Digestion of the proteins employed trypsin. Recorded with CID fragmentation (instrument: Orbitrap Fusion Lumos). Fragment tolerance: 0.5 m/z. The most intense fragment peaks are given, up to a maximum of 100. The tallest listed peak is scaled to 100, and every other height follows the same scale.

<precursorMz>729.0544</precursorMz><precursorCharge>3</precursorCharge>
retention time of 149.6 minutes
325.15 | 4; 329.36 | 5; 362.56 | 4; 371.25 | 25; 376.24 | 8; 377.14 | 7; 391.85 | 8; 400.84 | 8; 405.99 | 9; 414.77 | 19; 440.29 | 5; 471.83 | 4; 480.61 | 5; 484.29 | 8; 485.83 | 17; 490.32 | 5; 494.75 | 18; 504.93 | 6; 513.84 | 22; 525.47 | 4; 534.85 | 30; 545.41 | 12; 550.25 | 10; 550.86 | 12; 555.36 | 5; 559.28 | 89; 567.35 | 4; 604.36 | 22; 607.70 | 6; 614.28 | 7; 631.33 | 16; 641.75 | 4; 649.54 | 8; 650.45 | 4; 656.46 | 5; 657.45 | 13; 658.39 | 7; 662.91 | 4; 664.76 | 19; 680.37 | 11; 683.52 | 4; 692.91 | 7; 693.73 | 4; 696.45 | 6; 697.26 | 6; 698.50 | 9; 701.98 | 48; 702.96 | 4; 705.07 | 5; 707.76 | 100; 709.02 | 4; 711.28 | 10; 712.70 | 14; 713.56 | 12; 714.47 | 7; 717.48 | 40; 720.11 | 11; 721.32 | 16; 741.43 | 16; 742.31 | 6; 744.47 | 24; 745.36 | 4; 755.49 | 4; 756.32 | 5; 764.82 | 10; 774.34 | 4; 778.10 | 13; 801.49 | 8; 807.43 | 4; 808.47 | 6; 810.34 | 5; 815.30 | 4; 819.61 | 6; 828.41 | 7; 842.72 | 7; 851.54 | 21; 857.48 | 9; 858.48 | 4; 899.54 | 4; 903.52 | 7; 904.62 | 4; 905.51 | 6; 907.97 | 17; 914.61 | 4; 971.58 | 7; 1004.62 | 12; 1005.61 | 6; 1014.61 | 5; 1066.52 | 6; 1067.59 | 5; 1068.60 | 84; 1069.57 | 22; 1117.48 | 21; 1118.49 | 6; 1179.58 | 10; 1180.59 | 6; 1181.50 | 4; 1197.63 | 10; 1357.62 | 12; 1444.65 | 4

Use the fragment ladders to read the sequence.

From precursor m/z 729.0544 and charge 3+, the neutral mass comes to 2184.141 Da.

From the C-terminus, the y series, with water plus one proton (19.018) as its origin:
y? 371.25: +352.23 = an unread stretch
y? 484.29: +113.04 = L/I
y? 631.33: +147.04 = maybe F, or M(+15.99)
y? 744.47: +113.14 = L/I
y? 857.48: +113.01 = L/I
y? 971.58: +114.10 = N
y? 1068.60: +97.02 = P
y? 1197.63: +129.03 = E
y? 1357.62: +159.99 = C(+57.02)
y? 1444.65: +87.03 = S
MH+ - last y ion: 740.50 = an unread stretch

In the b series, reading runs from the N-terminus and begins at a proton (1.007):
b2 490.32: +489.31 = tentatively E + M, or F + L/I, or L/I + M(+15.99), or P + Y, after taking off the terminal +229.16, order unknown
b3 604.36: +114.04 = N
b4 741.43: +137.07 = H
b5 828.41: +86.98 = S
b7 1117.48: +289.07 = tentatively C(+57.02) + E, order unknown

That gives <gap 489.31>NHSC[Carbamidomethyl]EPNLL<gap 147.04>L<gap 352.23>; these steps do not settle the rest. L = Leu or Ile.

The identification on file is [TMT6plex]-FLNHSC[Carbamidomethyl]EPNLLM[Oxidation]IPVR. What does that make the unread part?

489.31: [TMT6plex]-FL, 489.315 by calculation
147.04: M[Oxidation], 147.035 by calculation
352.23: PVR, 352.222 by calculation
Its calculated mass is 2184.139 Da, and the precursor gives 2184.141.

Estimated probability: 99%
Ion assignments:
  371.25 y3+
  484.29 y4+
  631.33 y5+
  744.47 y6+
  857.48 y7+
  971.58 y8+
  1068.60 y9+
  534.85 y9++
  1197.63 y10+
  1357.62 y11+
  1444.65 y12+
  490.32 b2+
  604.36 b3+
  741.43 b4+
  828.41 b5+
  414.77 b5++
  494.75 b6++
  1117.48 b7+
  559.28 b7++
  664.76 b9++
  721.32 b10++
  778.10 b11++
  851.54 b12++
  907.97 b13++
  742.31 b4+ iso1
  745.36 y6+ iso1
  858.48 y7+ iso1
  1069.57 y9+ iso1
  1118.49 b7+ iso1